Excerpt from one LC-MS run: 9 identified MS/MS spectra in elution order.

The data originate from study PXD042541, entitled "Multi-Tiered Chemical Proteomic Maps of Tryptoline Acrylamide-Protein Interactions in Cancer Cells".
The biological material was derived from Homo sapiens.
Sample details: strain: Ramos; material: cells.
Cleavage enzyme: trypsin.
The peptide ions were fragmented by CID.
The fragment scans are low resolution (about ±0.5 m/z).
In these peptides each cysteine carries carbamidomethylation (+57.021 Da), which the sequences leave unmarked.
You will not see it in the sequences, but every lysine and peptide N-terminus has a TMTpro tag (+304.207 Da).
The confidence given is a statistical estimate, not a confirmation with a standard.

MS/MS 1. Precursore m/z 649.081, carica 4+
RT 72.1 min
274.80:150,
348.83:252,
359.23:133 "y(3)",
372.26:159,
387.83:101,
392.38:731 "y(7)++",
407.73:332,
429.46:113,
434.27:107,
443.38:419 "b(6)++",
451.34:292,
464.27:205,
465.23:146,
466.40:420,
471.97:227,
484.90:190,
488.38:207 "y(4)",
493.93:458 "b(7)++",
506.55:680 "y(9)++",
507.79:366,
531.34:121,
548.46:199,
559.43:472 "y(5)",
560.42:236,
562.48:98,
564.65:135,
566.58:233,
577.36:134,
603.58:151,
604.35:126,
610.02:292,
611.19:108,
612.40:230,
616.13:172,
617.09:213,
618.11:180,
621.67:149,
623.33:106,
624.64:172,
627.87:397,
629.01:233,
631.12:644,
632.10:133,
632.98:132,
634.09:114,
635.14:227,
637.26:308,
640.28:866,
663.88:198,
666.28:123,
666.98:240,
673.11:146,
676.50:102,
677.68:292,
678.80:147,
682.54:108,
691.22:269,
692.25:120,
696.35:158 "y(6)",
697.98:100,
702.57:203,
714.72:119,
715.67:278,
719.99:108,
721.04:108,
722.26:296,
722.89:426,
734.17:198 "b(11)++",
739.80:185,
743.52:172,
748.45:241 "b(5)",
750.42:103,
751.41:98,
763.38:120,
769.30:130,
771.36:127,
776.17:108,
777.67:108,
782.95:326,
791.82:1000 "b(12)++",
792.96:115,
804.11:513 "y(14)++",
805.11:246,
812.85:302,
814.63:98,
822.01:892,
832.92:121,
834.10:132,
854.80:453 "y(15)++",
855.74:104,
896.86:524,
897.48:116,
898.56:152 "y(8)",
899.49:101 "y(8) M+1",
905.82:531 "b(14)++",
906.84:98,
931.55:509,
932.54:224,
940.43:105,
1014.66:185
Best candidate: TGPMGHTYGFIDLDSHAEALR via the M+1 peak
P(correct): 0.90
Runners-up: none close

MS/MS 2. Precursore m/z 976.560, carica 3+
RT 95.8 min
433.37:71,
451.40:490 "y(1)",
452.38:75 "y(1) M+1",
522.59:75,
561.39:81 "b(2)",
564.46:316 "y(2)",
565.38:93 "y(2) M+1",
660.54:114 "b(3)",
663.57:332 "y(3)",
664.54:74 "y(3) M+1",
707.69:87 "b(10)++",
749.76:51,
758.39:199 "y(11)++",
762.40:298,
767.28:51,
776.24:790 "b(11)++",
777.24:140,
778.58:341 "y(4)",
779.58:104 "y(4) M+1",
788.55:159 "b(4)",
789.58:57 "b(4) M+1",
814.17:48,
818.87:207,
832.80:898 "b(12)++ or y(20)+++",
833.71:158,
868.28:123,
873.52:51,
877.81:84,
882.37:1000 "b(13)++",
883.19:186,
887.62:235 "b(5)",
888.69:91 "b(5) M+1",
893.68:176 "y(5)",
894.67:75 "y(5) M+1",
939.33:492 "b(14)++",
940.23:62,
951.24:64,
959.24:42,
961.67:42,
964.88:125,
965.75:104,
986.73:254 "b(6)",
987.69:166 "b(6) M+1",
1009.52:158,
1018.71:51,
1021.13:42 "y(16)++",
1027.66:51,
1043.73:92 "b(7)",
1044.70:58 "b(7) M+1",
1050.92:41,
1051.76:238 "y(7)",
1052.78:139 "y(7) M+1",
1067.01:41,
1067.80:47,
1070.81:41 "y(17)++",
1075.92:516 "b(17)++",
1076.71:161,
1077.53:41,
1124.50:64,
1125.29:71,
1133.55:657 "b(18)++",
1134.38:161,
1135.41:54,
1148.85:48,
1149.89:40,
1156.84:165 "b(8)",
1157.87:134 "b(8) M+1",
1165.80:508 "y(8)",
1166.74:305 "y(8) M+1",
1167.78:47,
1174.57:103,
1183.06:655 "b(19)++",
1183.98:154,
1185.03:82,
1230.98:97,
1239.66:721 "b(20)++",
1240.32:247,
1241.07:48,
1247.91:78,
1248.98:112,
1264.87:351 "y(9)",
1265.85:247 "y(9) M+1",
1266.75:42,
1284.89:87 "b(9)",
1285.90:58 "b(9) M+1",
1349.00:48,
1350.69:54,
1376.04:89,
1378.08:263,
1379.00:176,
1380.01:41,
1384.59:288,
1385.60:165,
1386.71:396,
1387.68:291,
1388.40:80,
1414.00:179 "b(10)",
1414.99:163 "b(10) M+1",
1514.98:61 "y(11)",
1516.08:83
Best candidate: QQVQVVGLQEHLVNSADDVIK
P(correct): 0.99
Runners-up: none close

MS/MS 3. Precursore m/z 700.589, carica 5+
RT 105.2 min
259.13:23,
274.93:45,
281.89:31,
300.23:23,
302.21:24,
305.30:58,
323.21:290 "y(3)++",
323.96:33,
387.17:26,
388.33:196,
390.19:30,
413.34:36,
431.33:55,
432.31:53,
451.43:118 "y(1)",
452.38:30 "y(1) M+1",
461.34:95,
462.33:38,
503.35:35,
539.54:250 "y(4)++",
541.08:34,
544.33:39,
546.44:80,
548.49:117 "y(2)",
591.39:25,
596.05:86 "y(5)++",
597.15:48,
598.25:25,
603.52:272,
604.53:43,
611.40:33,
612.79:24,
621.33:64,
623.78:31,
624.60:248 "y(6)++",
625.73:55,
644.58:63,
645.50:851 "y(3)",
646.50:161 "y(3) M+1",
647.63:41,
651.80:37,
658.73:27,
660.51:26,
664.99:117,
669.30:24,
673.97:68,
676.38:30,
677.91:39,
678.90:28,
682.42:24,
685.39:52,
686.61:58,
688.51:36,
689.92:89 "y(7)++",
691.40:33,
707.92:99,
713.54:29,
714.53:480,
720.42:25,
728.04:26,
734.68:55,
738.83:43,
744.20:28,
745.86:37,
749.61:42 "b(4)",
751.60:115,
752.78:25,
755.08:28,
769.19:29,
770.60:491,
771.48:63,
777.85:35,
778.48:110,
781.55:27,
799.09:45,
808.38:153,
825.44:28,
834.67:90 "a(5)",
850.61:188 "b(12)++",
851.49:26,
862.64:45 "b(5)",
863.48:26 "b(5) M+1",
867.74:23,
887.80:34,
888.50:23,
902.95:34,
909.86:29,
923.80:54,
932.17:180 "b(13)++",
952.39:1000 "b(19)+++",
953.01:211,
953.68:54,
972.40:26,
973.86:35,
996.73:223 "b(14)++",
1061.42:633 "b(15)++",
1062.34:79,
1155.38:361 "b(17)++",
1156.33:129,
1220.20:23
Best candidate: ESVELPLTHPEYYEEMGIKPPK
P(correct): 0.99
Runners-up: none close

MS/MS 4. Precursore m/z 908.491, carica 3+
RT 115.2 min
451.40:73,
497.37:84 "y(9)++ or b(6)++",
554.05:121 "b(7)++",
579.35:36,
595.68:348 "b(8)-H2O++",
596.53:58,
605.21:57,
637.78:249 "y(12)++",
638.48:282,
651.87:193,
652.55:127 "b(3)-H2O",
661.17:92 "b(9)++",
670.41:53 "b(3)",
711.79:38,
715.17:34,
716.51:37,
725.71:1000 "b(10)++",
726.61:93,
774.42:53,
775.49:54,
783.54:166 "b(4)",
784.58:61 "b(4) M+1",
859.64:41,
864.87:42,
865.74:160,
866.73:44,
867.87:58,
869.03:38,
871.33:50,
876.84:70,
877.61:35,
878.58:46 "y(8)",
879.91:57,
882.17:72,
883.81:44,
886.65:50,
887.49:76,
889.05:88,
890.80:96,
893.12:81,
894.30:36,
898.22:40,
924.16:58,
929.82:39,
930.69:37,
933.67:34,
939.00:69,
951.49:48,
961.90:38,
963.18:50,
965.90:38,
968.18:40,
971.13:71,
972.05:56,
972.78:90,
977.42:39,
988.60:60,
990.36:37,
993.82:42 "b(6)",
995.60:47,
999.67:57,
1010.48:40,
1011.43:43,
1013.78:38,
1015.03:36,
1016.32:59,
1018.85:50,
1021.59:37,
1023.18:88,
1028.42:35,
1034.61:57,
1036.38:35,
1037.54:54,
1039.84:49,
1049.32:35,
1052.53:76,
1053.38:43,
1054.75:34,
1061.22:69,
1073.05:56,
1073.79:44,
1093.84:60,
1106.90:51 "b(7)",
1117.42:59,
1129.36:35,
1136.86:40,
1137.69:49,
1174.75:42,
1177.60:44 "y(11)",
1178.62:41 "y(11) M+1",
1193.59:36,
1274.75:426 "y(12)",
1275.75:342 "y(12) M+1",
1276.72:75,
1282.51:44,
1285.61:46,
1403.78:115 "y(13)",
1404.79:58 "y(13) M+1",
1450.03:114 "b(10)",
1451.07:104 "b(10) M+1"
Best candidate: VEHLPLLTIEPPSDSSVDLSDR
P(correct): 0.99
Runners-up: none close

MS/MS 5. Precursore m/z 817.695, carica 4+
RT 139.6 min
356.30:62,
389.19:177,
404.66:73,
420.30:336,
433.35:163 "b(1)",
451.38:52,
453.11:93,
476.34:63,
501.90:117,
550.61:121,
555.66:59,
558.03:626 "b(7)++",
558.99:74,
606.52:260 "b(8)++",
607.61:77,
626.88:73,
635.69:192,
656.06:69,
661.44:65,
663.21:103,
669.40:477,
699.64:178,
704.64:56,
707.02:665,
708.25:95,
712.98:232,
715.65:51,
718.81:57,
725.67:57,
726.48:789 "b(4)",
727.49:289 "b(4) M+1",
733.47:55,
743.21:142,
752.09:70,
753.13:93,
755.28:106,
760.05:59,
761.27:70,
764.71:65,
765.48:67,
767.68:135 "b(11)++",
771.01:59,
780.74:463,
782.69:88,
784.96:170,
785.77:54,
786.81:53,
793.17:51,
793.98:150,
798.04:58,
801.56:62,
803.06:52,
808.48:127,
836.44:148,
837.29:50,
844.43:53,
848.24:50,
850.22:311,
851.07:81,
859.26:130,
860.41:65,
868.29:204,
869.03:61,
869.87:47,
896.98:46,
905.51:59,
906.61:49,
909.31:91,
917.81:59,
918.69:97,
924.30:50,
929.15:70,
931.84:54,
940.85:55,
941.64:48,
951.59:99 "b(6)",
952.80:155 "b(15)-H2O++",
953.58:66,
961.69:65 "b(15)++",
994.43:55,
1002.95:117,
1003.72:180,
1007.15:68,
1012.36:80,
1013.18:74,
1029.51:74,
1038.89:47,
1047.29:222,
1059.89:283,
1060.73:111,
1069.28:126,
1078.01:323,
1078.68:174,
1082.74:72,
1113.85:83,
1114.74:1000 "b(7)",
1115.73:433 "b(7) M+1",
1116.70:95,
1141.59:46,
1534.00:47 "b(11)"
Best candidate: QPPVPQYPPPQPPPPPPPPPPPPSYSTL
P(correct): 0.90
Runners-up: none close

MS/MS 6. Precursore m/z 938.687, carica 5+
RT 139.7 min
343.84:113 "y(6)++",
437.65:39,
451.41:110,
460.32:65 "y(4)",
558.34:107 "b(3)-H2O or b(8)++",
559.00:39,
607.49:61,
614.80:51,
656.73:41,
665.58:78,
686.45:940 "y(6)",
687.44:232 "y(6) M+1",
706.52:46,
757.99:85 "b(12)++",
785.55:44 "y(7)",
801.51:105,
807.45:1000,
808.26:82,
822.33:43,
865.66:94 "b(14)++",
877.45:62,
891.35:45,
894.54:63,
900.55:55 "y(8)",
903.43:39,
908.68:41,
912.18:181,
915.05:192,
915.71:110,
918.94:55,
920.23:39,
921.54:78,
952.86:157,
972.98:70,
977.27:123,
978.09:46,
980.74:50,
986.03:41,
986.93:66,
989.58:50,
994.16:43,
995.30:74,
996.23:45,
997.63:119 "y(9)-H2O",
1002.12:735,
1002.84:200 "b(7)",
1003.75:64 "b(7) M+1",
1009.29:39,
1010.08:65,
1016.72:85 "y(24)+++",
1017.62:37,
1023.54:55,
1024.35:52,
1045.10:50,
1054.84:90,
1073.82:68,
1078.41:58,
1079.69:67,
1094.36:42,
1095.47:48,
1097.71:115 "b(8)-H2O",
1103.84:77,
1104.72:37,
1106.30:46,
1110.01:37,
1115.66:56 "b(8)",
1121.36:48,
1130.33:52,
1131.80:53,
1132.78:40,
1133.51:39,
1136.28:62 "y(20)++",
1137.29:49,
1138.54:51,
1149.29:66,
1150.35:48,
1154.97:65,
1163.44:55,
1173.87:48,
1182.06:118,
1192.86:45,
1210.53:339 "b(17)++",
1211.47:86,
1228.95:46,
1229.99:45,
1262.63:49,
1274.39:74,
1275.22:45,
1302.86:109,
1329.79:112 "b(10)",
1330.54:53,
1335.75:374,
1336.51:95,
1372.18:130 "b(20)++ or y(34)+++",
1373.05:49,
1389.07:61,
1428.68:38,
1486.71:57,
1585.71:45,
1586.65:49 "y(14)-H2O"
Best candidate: SLAANLQLLTQGQSEQKPLILTEDDDEDDDVPEGVER
P(correct): 0.90
Runners-up: none close

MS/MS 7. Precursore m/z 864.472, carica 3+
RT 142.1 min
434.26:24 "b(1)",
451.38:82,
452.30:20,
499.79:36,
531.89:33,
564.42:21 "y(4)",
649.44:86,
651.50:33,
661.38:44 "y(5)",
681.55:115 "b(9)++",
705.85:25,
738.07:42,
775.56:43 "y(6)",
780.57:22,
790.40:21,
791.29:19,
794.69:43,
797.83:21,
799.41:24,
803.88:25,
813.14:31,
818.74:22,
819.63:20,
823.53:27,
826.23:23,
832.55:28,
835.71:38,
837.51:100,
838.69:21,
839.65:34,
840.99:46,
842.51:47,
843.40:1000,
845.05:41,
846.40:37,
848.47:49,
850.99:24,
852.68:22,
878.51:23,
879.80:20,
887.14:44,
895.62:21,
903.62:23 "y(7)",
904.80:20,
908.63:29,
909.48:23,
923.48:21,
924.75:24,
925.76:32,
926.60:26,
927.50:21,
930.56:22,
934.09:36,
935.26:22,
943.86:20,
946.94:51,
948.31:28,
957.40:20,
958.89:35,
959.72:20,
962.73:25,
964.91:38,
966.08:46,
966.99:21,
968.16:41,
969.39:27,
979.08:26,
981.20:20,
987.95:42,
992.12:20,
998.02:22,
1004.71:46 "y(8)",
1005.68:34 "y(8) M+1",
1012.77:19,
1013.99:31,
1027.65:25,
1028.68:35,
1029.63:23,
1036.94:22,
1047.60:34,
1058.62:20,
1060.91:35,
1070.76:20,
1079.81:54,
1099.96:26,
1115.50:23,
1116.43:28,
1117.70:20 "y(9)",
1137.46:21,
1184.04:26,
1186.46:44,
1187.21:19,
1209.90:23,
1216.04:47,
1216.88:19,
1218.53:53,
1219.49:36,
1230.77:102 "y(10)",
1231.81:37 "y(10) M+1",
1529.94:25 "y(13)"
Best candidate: EPLRM(ox)DLADLLTQNPELFR
P(correct): 0.99
Runners-up: none close

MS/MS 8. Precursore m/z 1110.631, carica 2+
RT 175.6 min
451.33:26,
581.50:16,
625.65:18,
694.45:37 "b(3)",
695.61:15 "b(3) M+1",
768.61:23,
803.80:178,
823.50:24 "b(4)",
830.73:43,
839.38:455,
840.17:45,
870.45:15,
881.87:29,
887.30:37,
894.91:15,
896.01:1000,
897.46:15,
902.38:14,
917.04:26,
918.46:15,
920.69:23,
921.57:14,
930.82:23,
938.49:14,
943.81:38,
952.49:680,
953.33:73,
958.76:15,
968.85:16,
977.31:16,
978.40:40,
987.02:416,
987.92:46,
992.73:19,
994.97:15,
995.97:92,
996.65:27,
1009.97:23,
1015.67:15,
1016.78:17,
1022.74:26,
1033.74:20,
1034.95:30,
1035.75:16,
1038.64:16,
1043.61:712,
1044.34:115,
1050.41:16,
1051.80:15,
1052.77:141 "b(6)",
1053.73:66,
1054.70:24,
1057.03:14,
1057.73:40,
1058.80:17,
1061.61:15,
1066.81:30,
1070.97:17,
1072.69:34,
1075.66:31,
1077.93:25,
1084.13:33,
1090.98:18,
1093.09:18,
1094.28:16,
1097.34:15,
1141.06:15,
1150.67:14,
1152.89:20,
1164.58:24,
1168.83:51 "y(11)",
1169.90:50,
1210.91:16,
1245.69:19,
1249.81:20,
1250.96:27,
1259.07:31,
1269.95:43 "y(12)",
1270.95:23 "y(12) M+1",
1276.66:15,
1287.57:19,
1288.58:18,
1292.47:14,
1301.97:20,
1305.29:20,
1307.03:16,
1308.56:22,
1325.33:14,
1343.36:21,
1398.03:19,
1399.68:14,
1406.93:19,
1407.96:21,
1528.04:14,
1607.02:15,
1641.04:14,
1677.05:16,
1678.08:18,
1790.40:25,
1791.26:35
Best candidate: YLLEQTPEQQAAILSLV
P(correct): 0.90
Runners-up: none close

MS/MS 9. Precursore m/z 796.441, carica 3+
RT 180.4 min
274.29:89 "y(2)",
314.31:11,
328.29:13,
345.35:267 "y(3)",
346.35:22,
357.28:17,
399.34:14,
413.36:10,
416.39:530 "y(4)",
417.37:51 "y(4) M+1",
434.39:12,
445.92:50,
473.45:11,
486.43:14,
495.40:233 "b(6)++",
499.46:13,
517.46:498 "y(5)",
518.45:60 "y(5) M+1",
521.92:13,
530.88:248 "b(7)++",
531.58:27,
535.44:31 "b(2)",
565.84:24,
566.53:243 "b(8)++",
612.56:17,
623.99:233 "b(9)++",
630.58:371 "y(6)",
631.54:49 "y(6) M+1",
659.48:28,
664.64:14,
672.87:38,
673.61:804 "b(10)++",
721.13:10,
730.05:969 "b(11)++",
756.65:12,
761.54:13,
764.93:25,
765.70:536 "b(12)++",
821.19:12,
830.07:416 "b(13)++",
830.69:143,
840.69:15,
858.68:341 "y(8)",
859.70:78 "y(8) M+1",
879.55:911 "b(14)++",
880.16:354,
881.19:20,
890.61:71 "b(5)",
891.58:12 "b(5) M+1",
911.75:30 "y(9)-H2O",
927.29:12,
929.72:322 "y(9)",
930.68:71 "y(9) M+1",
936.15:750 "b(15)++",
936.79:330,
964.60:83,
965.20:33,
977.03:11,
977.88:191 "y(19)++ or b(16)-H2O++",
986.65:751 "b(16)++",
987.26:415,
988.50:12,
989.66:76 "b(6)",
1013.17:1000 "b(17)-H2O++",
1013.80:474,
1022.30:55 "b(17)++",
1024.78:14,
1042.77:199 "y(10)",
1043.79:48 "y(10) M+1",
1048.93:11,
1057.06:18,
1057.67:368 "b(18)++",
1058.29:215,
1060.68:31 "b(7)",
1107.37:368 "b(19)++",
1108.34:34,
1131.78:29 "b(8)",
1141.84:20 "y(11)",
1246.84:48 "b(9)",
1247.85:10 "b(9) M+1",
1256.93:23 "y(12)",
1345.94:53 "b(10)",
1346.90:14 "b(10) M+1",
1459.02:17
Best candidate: ETPEEVAADVLAEVITAAVR
P(correct): 0.99
Runners-up: none close